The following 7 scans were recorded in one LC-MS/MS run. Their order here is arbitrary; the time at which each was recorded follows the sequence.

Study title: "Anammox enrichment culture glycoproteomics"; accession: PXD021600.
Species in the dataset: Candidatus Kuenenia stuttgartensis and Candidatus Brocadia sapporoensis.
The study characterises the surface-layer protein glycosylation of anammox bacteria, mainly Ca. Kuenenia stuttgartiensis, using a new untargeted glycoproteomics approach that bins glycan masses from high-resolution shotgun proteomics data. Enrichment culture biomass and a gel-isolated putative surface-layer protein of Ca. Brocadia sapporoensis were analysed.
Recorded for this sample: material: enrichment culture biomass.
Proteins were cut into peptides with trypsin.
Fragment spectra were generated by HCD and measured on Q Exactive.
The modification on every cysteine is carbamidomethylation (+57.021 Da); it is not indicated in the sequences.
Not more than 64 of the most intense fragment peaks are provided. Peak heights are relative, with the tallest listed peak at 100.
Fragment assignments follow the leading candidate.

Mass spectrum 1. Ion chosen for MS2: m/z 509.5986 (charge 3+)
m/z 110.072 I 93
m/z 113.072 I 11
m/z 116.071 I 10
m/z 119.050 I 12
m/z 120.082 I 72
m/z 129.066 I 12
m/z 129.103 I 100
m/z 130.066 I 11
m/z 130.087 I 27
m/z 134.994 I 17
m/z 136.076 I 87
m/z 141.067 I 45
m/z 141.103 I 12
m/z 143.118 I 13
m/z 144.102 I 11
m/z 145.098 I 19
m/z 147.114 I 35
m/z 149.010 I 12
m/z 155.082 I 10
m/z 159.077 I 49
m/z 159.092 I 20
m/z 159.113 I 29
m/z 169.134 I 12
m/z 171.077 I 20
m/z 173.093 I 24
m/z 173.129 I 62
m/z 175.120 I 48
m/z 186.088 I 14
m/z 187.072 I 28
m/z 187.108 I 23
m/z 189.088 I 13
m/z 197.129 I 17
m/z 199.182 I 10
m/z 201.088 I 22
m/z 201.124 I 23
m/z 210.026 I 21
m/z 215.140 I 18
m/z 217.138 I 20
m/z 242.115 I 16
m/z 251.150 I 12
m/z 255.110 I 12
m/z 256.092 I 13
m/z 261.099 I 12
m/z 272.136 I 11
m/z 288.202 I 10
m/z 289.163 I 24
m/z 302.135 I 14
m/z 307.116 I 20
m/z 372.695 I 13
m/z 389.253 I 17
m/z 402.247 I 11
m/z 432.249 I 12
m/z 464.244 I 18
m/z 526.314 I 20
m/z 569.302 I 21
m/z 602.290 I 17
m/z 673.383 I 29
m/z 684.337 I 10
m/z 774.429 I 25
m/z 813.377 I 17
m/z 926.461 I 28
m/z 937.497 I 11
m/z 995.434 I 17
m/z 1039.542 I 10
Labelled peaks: {"147.114": "y1", "432.249": "y4", "569.302": "y5", "684.337": "y6", "813.377": "y7", "926.461": "y8", "1039.542": "y9", "187.108": "b2", "129.103": "y1-18", "130.087": "y1-17", "159.113": "a2", "302.135": "internal TAE", "110.072": "imm. H"}
Best candidate: VSTAEIIEDHGIDK
Conf.: 0.99
Not ruled out: -
RT: 51.5 min

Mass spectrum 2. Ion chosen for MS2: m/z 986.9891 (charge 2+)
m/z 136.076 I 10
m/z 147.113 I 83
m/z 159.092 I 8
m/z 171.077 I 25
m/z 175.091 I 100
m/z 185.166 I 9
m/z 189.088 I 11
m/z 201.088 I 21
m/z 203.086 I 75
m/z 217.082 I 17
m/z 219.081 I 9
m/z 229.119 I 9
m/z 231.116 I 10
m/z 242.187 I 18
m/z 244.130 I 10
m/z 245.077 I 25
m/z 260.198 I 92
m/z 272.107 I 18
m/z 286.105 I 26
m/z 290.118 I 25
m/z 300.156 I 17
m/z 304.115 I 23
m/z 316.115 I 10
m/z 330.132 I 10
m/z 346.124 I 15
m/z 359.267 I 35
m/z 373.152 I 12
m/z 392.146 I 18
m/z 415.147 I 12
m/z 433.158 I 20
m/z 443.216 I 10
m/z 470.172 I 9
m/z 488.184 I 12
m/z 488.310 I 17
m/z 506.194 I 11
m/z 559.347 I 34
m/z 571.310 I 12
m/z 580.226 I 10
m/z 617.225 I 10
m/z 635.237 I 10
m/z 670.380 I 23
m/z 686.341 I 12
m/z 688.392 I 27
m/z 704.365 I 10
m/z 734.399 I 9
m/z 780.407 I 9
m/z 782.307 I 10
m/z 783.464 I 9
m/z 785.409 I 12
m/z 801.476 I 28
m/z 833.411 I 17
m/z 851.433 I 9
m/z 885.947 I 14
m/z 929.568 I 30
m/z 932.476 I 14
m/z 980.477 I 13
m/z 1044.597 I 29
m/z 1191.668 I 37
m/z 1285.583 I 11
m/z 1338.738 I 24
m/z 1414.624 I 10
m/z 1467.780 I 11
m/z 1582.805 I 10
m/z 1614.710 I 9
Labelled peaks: {"147.113": "y1", "260.198": "y2", "359.267": "y3", "488.310": "y4", "559.347": "y5", "688.392": "y6", "801.476": "y7", "929.568": "y8", "1044.597": "y9", "1191.668": "y10", "1338.738": "y11", "1467.780": "y12", "734.399": "y12^2", "1582.805": "y13", "885.947": "y15^2", "203.086": "b2", "290.118": "b3", "506.194": "b5", "635.237": "b6", "782.307": "b7", "1285.583": "b11", "1414.624": "b12", "1614.710": "b14", "242.187": "y2-18", "670.380": "y6-18", "783.464": "y7-18", "272.107": "b3-18", "373.152": "b4-18", "488.184": "b5-18", "617.225": "b6-18", "175.091": "a2", "171.077": "internal ST-18", "189.088": "internal ST", "201.088": "internal EA", "217.082": "internal TD", "219.081": "internal MS", "229.119": "internal EV", "244.130": "internal DK", "245.077": "internal DE", "286.105": "internal STD-18", "300.156": "internal AEV", "304.115": "internal STD", "330.132": "internal EAE", "346.124": "internal TDE", "392.146": "internal DEF", "433.158": "internal STDE", "443.216": "internal LEAE"}
Best candidate: AMSTDEFFDKLEAEVLK
Conf.: 0.99
Not ruled out: -
RT: 102.8 min

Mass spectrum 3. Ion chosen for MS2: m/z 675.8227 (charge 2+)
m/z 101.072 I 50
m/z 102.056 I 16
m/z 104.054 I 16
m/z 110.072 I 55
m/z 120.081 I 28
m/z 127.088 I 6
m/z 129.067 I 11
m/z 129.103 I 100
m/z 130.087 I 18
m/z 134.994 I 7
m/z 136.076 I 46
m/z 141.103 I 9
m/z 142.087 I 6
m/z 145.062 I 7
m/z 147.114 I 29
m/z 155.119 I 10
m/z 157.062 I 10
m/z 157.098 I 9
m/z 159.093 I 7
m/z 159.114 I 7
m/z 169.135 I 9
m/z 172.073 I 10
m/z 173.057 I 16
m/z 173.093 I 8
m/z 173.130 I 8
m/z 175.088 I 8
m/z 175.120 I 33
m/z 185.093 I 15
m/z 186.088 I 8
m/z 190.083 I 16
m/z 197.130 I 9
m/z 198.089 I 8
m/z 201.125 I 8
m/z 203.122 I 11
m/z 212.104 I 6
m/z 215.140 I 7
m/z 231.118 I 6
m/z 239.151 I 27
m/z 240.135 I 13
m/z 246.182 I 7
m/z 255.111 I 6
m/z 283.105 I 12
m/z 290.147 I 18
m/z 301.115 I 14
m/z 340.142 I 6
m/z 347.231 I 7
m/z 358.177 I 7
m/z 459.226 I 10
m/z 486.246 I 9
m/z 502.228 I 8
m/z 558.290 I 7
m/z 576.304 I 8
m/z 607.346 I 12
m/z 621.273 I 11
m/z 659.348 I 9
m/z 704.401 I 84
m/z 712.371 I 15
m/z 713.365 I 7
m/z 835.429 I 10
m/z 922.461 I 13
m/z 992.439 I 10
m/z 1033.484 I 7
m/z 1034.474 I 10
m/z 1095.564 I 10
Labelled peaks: {"147.114": "y1", "246.182": "y2", "347.231": "y3", "607.346": "y5", "704.401": "y6", "173.057": "b2", "301.115": "b3", "129.103": "y1-18", "130.087": "y1-17", "283.105": "b3-18", "145.062": "a2", "358.177": "internal PPY", "459.226": "internal PPYT", "558.290": "internal PPYTV", "101.072": "imm. Q", "104.054": "imm. M", "136.076": "imm. Y"}
Best candidate: DGQQSMPPYTVK
Conf.: 0.99
Not ruled out: -
RT: 40.3 min

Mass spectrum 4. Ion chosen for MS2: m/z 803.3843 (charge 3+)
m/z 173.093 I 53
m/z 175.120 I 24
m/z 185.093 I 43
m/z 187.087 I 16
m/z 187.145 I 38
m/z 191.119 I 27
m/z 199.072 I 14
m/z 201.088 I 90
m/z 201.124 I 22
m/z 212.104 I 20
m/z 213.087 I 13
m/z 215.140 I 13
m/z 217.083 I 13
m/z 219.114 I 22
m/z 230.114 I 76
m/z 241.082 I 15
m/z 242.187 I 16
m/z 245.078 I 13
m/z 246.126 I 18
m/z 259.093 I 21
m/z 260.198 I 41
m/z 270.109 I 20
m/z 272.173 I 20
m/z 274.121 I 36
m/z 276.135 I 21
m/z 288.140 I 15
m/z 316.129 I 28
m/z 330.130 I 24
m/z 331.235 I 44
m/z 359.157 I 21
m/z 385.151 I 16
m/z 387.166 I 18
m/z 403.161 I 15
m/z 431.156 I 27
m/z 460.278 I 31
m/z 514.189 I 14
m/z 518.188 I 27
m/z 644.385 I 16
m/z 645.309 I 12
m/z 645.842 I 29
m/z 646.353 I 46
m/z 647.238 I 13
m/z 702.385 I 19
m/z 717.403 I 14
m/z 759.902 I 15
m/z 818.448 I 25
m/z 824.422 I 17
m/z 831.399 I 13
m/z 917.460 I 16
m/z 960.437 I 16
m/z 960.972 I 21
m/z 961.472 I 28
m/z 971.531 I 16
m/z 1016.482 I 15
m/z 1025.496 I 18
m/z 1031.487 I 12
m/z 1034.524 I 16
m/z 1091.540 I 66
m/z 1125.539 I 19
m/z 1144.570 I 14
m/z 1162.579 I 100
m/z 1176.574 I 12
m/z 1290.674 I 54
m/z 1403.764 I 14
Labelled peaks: {"260.198": "y2", "331.235": "y3", "460.278": "y4", "646.353": "y5", "717.403": "y6", "818.448": "y7", "1034.524": "y9", "1091.540": "y10", "1162.579": "y11", "1290.674": "y12", "645.842": "y12^2", "1403.764": "y13", "702.385": "y13^2", "759.902": "y14^2", "824.422": "y15^2", "917.460": "y16^2", "960.972": "y17^2", "1025.496": "y18^2", "1125.539": "y20^2", "230.114": "b3", "359.157": "b4", "242.187": "y2-18", "1144.570": "y11-18", "1016.482": "y18-18^2", "212.104": "b3-18", "173.093": "internal TA", "199.072": "internal ES-18", "201.088": "internal AE", "217.083": "internal ES", "241.082": "internal EE-18", "245.078": "internal ED", "246.126": "internal SW-28", "259.093": "internal EE", "274.121": "internal SW", "316.129": "internal WE", "330.130": "internal AEE", "385.151": "internal ESW-18", "387.166": "internal AWE", "403.161": "internal ESW", "431.156": "internal WED", "518.188": "internal SWED", "961.472": "y17^2 M+1"}
Best candidate: SAAEESWEDIKAGSETAWEALK
Conf.: 0.99
Not ruled out: -
RT: 99.8 min

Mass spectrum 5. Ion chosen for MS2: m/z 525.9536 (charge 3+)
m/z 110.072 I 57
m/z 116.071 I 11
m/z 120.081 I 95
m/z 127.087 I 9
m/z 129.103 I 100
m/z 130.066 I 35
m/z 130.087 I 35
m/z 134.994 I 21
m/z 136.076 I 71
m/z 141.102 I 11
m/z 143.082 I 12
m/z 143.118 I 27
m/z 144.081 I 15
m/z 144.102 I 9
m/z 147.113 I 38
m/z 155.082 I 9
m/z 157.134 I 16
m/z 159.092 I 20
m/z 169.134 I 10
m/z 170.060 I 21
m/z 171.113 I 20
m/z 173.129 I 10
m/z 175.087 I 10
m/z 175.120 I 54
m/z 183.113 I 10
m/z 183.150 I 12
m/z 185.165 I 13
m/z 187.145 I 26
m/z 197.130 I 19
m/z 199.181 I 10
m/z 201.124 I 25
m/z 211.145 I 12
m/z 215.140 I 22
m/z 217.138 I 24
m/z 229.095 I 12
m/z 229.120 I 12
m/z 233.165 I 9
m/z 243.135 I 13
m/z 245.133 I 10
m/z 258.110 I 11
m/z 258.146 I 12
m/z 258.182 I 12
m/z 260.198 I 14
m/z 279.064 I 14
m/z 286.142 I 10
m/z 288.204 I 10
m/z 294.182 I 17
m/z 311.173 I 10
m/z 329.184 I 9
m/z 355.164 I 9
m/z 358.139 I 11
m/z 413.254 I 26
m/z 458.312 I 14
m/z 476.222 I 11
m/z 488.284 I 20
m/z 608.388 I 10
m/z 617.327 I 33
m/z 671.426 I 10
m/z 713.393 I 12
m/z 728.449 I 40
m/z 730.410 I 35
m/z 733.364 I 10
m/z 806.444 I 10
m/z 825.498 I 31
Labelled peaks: {"147.113": "y1", "260.198": "y2", "488.284": "y4", "617.327": "y5", "730.410": "y6", "215.140": "b2", "329.184": "b3", "476.222": "b4", "733.364": "b7", "129.103": "y1-18", "130.087": "y1-17", "713.393": "y6-17", "825.498": "y7-18", "197.130": "b2-18", "311.173": "b3-18", "187.145": "a2", "258.146": "internal LSG", "358.139": "internal ENN"}
Best candidate: LTNM[+15.9949]LSGILENNLK
Conf.: 0.99
Not ruled out: -
RT: 77.0 min

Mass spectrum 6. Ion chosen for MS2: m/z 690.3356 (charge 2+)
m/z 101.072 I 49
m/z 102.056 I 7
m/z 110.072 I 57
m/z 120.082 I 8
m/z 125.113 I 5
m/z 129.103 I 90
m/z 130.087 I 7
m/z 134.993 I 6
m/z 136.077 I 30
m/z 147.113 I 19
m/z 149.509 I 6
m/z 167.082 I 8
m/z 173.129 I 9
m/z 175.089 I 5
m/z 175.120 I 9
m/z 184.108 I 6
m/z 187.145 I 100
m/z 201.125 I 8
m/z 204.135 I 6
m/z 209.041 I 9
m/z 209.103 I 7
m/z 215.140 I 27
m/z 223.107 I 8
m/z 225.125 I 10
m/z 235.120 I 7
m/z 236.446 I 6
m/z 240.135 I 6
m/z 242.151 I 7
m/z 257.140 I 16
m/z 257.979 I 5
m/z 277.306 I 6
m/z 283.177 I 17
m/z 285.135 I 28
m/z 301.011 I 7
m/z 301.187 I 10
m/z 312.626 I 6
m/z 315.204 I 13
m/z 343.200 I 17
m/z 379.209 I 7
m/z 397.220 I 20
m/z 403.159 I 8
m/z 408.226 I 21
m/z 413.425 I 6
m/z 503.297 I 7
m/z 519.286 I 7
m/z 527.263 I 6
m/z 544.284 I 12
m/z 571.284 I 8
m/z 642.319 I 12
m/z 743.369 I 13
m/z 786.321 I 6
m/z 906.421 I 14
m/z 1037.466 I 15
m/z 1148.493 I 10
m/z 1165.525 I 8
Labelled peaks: {"147.113": "y1", "571.284": "y5", "642.319": "y6", "743.369": "y7", "906.421": "y8", "1037.466": "y9", "1165.525": "y10", "215.140": "b2", "343.200": "b3", "129.103": "y1-18", "130.087": "y1-17", "1148.493": "y10-17", "187.145": "a2", "315.204": "a3", "209.103": "internal AH", "242.151": "internal LQ", "101.072": "imm. Q", "102.056": "imm. E", "110.072": "imm. H", "136.077": "imm. Y"}
Best candidate: TLQMYTAHASEK
Conf.: 0.99
Not ruled out: -
RT: 26.0 min

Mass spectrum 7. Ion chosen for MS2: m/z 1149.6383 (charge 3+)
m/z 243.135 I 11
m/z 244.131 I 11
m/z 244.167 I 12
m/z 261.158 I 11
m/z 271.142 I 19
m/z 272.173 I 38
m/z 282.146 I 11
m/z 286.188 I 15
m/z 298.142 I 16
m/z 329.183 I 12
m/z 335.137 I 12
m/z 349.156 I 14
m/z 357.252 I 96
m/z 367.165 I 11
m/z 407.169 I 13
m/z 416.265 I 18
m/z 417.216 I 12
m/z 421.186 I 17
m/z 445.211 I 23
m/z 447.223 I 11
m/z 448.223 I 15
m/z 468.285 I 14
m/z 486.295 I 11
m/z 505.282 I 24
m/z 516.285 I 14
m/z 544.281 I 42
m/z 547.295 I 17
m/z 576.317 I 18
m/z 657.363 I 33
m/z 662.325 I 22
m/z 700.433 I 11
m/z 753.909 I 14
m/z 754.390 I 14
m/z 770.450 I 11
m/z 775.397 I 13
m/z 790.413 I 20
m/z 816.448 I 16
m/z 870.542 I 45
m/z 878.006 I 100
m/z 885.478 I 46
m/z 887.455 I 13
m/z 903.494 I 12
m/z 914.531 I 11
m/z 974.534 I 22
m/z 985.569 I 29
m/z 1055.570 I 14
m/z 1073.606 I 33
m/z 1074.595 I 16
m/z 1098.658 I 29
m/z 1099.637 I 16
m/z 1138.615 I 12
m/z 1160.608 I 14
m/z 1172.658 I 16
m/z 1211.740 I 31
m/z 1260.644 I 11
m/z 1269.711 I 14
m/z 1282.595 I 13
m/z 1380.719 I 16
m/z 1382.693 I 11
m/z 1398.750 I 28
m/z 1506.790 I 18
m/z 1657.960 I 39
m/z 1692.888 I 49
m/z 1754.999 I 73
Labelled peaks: {"357.252": "y3", "486.295": "y4", "700.433": "y6", "870.542": "y8", "985.569": "y9", "1098.658": "y10", "1211.740": "y11", "1657.960": "y15", "1754.999": "y16", "878.006": "y16^2", "448.223": "b4", "547.295": "b5", "662.325": "b6", "790.413": "b7", "903.494": "b8", "974.534": "b9", "1073.606": "b10", "1172.658": "b11", "1506.790": "b14", "753.909": "b14^2", "1692.888": "b15", "468.285": "y4-18", "885.478": "b8-18", "1055.570": "b10-18", "243.135": "internal LE", "244.131": "internal DK", "271.142": "internal VGN", "282.146": "internal PPS", "335.137": "internal GNY", "445.211": "internal PPSY", "544.281": "internal PPSYV", "657.363": "internal PPSYVI"}
Best candidate: KGDFVDKLAVVGNYWPPSYVILDGLTLEPLK
Conf.: 0.90
Not ruled out: -
RT: 105.4 min